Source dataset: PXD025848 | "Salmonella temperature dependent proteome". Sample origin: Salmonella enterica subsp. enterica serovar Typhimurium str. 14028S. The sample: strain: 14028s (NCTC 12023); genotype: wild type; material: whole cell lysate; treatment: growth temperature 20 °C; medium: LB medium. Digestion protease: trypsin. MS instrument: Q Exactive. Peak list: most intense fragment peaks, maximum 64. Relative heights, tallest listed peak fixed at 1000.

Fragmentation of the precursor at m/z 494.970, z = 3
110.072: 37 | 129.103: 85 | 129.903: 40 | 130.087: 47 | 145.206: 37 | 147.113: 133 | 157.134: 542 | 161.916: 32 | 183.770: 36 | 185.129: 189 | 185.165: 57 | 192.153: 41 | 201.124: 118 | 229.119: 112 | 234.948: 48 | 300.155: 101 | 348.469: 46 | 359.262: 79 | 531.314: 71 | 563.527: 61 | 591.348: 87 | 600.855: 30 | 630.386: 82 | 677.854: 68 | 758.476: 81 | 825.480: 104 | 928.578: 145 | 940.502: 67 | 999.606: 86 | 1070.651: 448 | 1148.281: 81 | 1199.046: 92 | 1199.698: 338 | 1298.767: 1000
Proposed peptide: AIVEAAGLKVGDIVK
Certainty: 0.99
Modified residues: none | Calculated mass: 1481.8817 Da | Explained intensity: 81% | Bond coverage: 10 of 14 | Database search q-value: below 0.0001 | Measured neutral mass: 1481.888 Da | Order not fixed by the main ion series: A1-I2, G7-L8, G11-D12, I13-V14
Assigned peaks:
ion	m/z
y13	1298.77
a2	157.13
y11	1070.65
y12	1199.70
b2	185.13
y9	928.58
y1	147.11
int VE-CO	201.12
int VE	229.12
int VEA	300.16
y12-H2O^2	591.35
y10	999.61
y1-H2O	129.10
y6	630.39
y7	758.48
y3	359.26
y5	531.31
y1-NH3	130.09